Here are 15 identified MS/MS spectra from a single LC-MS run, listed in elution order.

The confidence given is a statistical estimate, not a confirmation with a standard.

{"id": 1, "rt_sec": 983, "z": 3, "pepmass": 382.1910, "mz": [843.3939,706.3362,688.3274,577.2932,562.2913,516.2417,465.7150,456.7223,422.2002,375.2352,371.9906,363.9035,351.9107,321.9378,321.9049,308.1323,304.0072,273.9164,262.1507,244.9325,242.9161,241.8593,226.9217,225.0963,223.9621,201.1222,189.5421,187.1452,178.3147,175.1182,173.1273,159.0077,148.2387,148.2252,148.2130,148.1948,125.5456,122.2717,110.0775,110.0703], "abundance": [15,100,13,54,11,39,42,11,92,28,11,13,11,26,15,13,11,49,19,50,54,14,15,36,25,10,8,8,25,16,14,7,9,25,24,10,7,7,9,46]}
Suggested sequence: LTSHESDLSR
Certainty: firm
Chemical formula: C46H77N15O19; Share of listed intensity explained: 54%
Peaks accounted for: {"imm H": 110.07, "int(LS-28)": 173.13, "y1": 175.12, "a2": 187.15, "int(LS)": 201.12, "int(SH)": 225.10, "y2": 262.15, "y3": 375.24, "y7(2+)": 422.20, "y8(2+)": 465.72, "y9(2+)": 516.24, "y5": 577.29, "y6-18": 688.33, "y6": 706.34, "y7": 843.39}

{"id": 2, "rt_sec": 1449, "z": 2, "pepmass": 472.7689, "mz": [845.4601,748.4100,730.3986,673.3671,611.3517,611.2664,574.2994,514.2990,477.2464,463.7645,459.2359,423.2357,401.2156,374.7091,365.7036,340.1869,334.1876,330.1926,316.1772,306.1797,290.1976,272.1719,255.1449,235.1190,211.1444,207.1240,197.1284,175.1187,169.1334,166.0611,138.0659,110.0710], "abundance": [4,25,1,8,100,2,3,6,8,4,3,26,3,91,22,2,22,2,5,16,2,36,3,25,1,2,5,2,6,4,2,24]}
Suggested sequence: VPHPLEPR
Certainty: firm
Chemical formula: C43H69N13O11; Share of listed intensity explained: 97%
Peaks accounted for: {"imm H": 110.07, "a2": 169.13, "y1": 175.12, "b2": 197.13, "int(PH-28)": 207.12, "int(PL)": 211.14, "int(PH)": 235.12, "y2-17": 255.14, "y2": 272.17, "y5(2+)": 306.18, "b3-18": 316.18, "b3": 334.19, "int(PLE)": 340.19, "y6-18(2+)": 365.70, "y6(2+)": 374.71, "y3": 401.22, "y7(2+)": 423.24, "prec-18(2+)": 463.76, "int(HPLE)": 477.25, "y4": 514.30, "int(PHPLE)": 574.30, "y5": 611.35, "b6": 673.37, "y6-18": 730.40, "y6": 748.41, "y7": 845.46}

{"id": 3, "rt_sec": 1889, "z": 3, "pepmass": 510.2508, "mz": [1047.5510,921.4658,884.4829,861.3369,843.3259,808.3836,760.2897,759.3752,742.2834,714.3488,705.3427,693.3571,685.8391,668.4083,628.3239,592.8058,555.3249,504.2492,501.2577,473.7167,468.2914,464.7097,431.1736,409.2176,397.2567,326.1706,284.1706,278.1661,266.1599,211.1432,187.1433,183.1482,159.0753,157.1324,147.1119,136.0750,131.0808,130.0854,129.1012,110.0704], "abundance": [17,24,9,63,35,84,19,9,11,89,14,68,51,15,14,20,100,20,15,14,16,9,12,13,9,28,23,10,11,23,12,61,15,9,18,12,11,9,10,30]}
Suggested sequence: TGDAHYDTISALHK
Certainty: firm
Chemical formula: C66H101N19O23; Share of listed intensity explained: 66%
Peaks accounted for: {"imm H": 110.07, "y1-18": 129.10, "y1-17": 130.09, "a2": 131.08, "imm Y": 136.08, "y1": 147.11, "b2": 159.08, "y2-18": 266.16, "y5(2+)": 278.17, "y2": 284.17, "y3": 397.26, "int(SALH)": 409.22, "b8(2+)": 431.17, "y4": 468.29, "prec-18(3+)": 504.25, "y5": 555.32, "y10(2+)": 592.81, "y11(2+)": 628.32, "y6": 668.41, "y12(2+)": 685.84, "y13-18(2+)": 705.34, "y13(2+)": 714.35, "b7-18": 742.28, "b7": 760.29, "b8-18": 843.33, "b8": 861.34, "y8": 884.48, "y9": 1047.55}

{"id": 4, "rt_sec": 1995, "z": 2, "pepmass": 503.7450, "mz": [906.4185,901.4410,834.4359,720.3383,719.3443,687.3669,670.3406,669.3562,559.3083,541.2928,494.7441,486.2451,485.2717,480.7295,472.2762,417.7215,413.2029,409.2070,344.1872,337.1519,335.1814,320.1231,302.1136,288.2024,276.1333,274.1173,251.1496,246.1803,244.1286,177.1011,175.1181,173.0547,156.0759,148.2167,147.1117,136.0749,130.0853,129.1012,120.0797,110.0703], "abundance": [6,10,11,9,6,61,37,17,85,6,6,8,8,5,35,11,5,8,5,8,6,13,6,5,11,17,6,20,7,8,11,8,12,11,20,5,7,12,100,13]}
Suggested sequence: DGFQSPEVK
Certainty: firm
Chemical formula: C44H67N11O16; Share of listed intensity explained: 76%
Peaks accounted for: {"imm F": 120.08, "y1-18": 129.10, "y1-17": 130.09, "y1": 147.11, "b2": 173.05, "y2": 246.18, "int(FQ)": 276.13, "b3-18": 302.11, "b3": 320.12, "y6-18(2+)": 335.18, "y6(2+)": 344.19, "y7-17(2+)": 409.21, "int(SPEV)": 413.20, "y7(2+)": 417.72, "y4": 472.28, "prec-18(2+)": 494.74, "y5-18": 541.29, "y5": 559.31, "y6-18": 669.36, "y6-17": 670.34, "y6": 687.37, "y7": 834.44}

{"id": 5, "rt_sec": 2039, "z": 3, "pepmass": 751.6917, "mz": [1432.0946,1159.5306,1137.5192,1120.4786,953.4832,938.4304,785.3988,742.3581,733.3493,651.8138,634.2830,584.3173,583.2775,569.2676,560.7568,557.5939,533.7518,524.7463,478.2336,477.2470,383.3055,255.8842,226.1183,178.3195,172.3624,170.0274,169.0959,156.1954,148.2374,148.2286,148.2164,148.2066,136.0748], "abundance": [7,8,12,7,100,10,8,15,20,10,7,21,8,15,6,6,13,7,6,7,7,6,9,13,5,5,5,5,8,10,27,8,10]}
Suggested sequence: QDSAHSQLAQAYPASNPGSPAR
Certainty: good
Chemical formula: C94H145N31O34; Share of listed intensity explained: 52%
Peaks accounted for: {"imm Y": 136.07, "int(PA)": 169.10, "y10(2+)": 477.25, "b10-18(2+)": 524.75, "b10(2+)": 533.75, "b11-17(2+)": 560.76, "b11(2+)": 569.27, "y6": 584.32, "y8": 785.40, "b9": 938.43, "y10": 953.48, "b11": 1137.52}

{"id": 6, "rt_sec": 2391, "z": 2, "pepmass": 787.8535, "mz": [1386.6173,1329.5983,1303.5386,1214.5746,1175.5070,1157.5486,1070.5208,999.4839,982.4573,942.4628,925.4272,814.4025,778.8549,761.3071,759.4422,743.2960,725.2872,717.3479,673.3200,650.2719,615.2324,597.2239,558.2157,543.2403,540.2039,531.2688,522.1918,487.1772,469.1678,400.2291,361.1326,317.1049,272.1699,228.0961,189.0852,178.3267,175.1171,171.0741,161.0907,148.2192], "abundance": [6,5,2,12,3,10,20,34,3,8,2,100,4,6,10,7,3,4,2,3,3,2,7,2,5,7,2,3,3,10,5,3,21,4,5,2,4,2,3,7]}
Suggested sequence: TSGDGSAGQPWMQPR
Certainty: firm
Chemical formula: C65H99N21O23S; Share of listed intensity explained: 87%
Peaks accounted for: {"a2": 161.09, "b2-18": 171.07, "y1": 175.12, "b2": 189.09, "b3-18": 228.10, "y2": 272.17, "b4": 361.13, "y3": 400.23, "b6-18": 487.18, "y4": 531.27, "int(QPWM)": 543.24, "b7-18": 558.22, "b8-18": 615.23, "y5": 717.35, "b9-18": 743.30, "b9": 761.31, "prec-18(2+)": 778.85, "y6": 814.40, "y7-17": 925.43, "y7": 942.46, "y8-17": 982.46, "y8": 999.48, "y9": 1070.52, "y10": 1157.55, "y11": 1214.57, "b13": 1303.54, "y12": 1329.60, "y13": 1386.62}

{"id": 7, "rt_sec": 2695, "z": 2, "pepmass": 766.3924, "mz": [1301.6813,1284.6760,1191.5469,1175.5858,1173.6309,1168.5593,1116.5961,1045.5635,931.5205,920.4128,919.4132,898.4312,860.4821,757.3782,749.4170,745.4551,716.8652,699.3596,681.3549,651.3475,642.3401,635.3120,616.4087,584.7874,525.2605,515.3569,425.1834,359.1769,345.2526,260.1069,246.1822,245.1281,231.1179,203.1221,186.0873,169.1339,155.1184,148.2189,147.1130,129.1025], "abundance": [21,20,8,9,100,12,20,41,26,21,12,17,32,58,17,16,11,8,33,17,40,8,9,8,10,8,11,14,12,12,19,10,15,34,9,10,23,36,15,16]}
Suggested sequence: VMQGANADETGLVVK
Certainty: firm
Chemical formula: C64H110N18O23S; Share of listed intensity explained: 62%
Peaks accounted for: {"y1-18": 129.10, "y1": 147.11, "int(QG)": 186.09, "a2": 203.12, "b2": 231.12, "y2": 246.18, "int(MQ)": 260.11, "y3": 345.25, "b3": 359.18, "y5": 515.36, "y6": 616.41, "y13-18(2+)": 642.34, "y13(2+)": 651.35, "y14(2+)": 716.87, "y7": 745.46, "y8": 860.48, "y9": 931.52, "y10": 1045.56, "y11": 1116.60, "y12": 1173.63, "y13-17": 1284.68, "y13": 1301.68}

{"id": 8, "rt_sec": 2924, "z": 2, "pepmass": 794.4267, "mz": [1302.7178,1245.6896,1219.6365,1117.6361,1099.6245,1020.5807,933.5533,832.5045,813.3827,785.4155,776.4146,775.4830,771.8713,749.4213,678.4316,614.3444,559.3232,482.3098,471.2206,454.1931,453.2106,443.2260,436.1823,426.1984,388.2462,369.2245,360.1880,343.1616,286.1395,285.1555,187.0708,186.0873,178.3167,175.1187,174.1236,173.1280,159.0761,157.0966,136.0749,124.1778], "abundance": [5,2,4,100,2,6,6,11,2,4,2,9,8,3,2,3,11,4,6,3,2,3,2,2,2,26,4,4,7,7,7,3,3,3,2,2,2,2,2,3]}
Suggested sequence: GEVGQPSTGPPVLPPR
Certainty: firm
Chemical formula: C70H114N20O22; Share of listed intensity explained: 88%
Peaks accounted for: {"int(VG)": 157.10, "a2": 159.08, "y1": 175.12, "int(GQ)": 186.09, "b2": 187.07, "int(VGQ)": 285.16, "b3": 286.14, "b4": 343.16, "y3": 369.22, "a5": 443.23, "b5-18": 453.21, "b5-17": 454.19, "b5": 471.22, "y4": 482.31, "y11(2+)": 559.32, "y12-18(2+)": 614.34, "y6": 678.43, "y7": 775.48, "prec-18(2+)": 785.42, "b9": 813.38, "y8": 832.50, "y9": 933.55, "y10": 1020.58, "y11-18": 1099.62, "y11": 1117.64, "b13": 1219.64, "y12": 1245.69, "y13": 1302.72}

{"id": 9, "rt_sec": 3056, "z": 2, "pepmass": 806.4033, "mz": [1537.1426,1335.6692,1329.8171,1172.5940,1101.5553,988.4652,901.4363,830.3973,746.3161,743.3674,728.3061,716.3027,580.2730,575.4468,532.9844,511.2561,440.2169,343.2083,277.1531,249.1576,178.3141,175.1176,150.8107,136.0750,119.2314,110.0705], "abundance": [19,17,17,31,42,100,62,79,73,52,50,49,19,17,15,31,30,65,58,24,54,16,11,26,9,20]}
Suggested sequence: IYYALSASPTSDPAR
Certainty: firm
Chemical formula: C72H110N18O24; Share of listed intensity explained: 64%
Peaks accounted for: {"imm Y": 136.08, "y1": 175.12, "a2": 249.16, "b2": 277.15, "y3": 343.21, "b3": 440.22, "b4": 511.26, "y7": 743.37, "y8": 830.40, "y9": 901.44, "y10": 988.47, "y11": 1101.56, "y12": 1172.59, "y13": 1335.67}

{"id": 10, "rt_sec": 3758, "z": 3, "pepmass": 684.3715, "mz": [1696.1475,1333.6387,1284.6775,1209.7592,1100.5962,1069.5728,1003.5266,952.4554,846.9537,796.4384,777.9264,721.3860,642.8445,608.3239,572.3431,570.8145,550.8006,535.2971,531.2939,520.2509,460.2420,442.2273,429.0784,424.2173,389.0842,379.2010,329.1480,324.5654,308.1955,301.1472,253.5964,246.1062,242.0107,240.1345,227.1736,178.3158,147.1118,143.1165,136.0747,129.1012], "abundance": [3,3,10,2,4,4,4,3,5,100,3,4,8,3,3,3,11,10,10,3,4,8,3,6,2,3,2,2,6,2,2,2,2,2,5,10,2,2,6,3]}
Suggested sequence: TGSLTPPIPSPPLANPQHAR
Certainty: good
Chemical formula: C91H147N27O27; Share of listed intensity explained: 61%
Peaks accounted for: {"b3": 246.11, "int(PPI)": 308.20, "b5-18": 442.23, "b5": 460.24, "y10(2+)": 550.80, "y5": 608.32, "y12(2+)": 642.84, "y15(2+)": 796.44, "y16(2+)": 846.95, "y9": 1003.53, "y10": 1100.60, "y12": 1284.68}

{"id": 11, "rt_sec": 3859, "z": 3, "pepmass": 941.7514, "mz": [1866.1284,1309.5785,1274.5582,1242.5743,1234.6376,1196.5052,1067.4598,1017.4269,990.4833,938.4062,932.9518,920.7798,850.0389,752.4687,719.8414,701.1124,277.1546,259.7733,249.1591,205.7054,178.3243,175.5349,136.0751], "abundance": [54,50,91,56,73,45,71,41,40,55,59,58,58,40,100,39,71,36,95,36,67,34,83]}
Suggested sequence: YIYGGHVAEFM(+15.99)ETLEEEDDERFK
Certainty: good
Chemical formula: C125H179N29O44S; Share of listed intensity explained: 41%
Peaks accounted for: {"imm Y": 136.08, "a2": 249.16, "b2": 277.15, "y7": 938.41, "b9": 990.48, "y16(2+)": 1017.43, "y8": 1067.46, "y9": 1196.51, "y10": 1309.58}

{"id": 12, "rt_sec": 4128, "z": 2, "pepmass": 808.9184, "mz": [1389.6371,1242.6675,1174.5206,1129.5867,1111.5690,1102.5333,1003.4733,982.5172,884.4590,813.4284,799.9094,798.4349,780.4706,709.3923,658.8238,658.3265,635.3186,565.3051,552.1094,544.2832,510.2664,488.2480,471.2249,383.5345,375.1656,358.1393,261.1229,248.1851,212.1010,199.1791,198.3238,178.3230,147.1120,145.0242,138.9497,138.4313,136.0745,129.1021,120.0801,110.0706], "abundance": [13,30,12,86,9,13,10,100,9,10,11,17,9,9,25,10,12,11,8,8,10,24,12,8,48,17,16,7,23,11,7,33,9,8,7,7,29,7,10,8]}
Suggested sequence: NPYIFPSPETNPLK
Certainty: good
Chemical formula: C76H113N17O22; Share of listed intensity explained: 65%
Peaks accounted for: {"imm F": 120.08, "y1-18": 129.10, "imm Y": 136.07, "y1": 147.11, "b2": 212.10, "int(PY)": 261.12, "b3-17": 358.14, "b3": 375.17, "b4-17": 471.22, "b4": 488.25, "b5": 635.32, "y7": 798.43, "prec-18(2+)": 799.91, "y9": 982.52, "y10-18": 1111.57, "y10": 1129.59, "y11": 1242.67}

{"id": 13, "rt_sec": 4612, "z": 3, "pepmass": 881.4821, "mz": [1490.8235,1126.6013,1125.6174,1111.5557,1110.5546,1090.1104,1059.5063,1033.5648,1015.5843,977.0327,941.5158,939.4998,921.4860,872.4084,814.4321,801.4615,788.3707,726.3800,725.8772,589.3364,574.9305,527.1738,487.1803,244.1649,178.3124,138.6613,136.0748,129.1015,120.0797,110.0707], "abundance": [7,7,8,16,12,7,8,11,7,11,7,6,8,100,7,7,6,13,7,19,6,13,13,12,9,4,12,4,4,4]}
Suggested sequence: GTYAALLAASRQTSVHTLPAIELMK
Certainty: good
Chemical formula: C117H196N32O35S; Share of listed intensity explained: 30%
Peaks accounted for: {"imm H": 110.07, "y1-18": 129.10, "imm Y": 136.07, "y7": 801.46, "b16(2+)": 814.43, "b18(2+)": 921.49, "y17(2+)": 941.52, "y18(2+)": 977.03, "y9": 1015.58, "y19(2+)": 1033.56, "y20(2+)": 1090.11, "y21(2+)": 1125.62, "b22(2+)": 1126.60, "b15": 1490.82}

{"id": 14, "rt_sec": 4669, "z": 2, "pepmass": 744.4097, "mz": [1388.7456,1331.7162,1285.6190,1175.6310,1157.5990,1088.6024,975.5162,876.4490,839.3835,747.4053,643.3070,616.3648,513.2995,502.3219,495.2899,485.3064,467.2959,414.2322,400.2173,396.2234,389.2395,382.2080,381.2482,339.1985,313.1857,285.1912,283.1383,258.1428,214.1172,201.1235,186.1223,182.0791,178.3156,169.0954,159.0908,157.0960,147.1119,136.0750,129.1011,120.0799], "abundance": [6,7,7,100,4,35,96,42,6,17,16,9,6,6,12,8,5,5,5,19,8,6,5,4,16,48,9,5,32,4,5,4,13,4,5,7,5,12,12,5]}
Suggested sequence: VGGVSIVEMNLLEK
Certainty: firm
Chemical formula: C65H114N16O21S; Share of listed intensity explained: 80%
Peaks accounted for: {"a2": 129.10, "y1": 147.11, "b2": 157.10, "a3": 186.12, "int(SI)": 201.12, "b3": 214.12, "y2-18": 258.14, "a4": 285.19, "b4": 313.19, "b5-18": 382.21, "y3": 389.24, "b5": 400.22, "a6": 485.31, "b6-18": 495.29, "y4": 502.32, "b6": 513.30, "y5": 616.36, "y6": 747.41, "y7": 876.45, "y8": 975.52, "y9": 1088.60, "y10": 1175.63, "y12": 1331.72, "y13": 1388.75}

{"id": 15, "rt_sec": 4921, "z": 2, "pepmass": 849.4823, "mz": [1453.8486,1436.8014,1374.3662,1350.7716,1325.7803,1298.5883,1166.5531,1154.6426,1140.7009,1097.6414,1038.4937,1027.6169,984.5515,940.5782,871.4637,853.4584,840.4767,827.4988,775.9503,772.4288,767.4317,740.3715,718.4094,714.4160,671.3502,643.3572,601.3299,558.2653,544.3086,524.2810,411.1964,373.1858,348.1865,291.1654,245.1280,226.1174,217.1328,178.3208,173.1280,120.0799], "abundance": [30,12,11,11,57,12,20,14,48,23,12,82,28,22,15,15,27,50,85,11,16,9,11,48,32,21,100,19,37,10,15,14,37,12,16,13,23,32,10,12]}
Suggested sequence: FPQGQLSIILGPVGSGK
Certainty: firm
Chemical formula: C78H128N20O22; Share of listed intensity explained: 90%
Peaks accounted for: {"imm F": 120.08, "a2": 217.13, "int(PQ)": 226.12, "b2": 245.13, "y3": 291.17, "y4": 348.19, "b3": 373.19, "int(PQGQ)": 411.20, "int(PQGQL)": 524.28, "y6": 544.31, "b5": 558.27, "y7": 601.33, "a6": 643.36, "b6": 671.35, "y8": 714.42, "y15-18(2+)": 718.41, "b7-18": 740.37, "y16-17(2+)": 767.43, "y16(2+)": 775.95, "y9": 827.50, "prec-18(2+)": 840.48, "b8-18": 853.46, "b8": 871.46, "y10": 940.58, "b9": 984.55, "y11": 1027.62, "b10": 1097.64, "y12": 1140.70, "b11": 1154.64, "y14": 1325.78, "b13": 1350.77, "y15-17": 1436.80, "y15": 1453.85}

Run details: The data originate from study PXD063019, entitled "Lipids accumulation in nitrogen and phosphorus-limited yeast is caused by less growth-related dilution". Species in the dataset: Yarrowia lipolytica and Rhodotorula toruloides. Recorded for this sample: strain: IFO0880; material: cells; method: label-free data-dependent acquisition, Orbitrap Fusion Lumos. For digestion, trypsin was used. The fragments were produced by HCD.